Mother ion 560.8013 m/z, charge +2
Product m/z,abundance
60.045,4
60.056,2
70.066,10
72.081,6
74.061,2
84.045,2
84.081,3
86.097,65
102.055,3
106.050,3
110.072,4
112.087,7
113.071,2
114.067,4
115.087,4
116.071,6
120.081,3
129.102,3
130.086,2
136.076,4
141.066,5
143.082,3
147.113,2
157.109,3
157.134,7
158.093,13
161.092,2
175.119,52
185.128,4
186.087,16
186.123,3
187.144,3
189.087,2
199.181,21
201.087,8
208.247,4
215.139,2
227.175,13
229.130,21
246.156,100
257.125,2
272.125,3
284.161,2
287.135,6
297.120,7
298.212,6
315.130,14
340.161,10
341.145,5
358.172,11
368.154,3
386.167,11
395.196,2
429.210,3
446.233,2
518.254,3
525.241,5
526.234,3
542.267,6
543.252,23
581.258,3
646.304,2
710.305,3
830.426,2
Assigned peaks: 147.113 (y1+ +K); 395.196 (y3+ +M[+15.9949]T); 581.258 (y5+ +AD); 710.305 (y6+ +E); 227.175 (b2+ +IL); 298.212 (b3+ +A); 129.102 (y1-H2O+); 130.086 (y1-NH3+); 646.304 (y6-CH4SO+); 830.426 (y8-CH4SO+); 199.181 (a2+); 74.061 (T immonium); 84.045 (E-H2O immonium); 84.081 (K-NH3 immonium); 86.097 (L/I immonium); 102.055 (E immonium)
Putative peptide: ILALEADM[+15.9949]TK
Assignment confidence: 0.99
Formula: C48H85N11O17S
Calculated mass: 1119.5846 Da
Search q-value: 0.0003
Order not fixed by the main ion series: A6-D7, M8-T9

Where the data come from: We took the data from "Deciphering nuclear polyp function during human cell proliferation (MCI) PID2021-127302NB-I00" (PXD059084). Sample organism: Homo sapiens. BAR proximity biotinylation; biotinylated proteins captured on streptavidin magnetic beads in PBS, on-bead trypsin digestion; label-free LC-MS/MS on a Q Exactive HF. Recorded for this sample: material: kidney cell line; extract: streptavidin pull-down of biotinylated proteins. Enzymatic digestion was performed using trypsin. Which instrument? Q Exactive HF.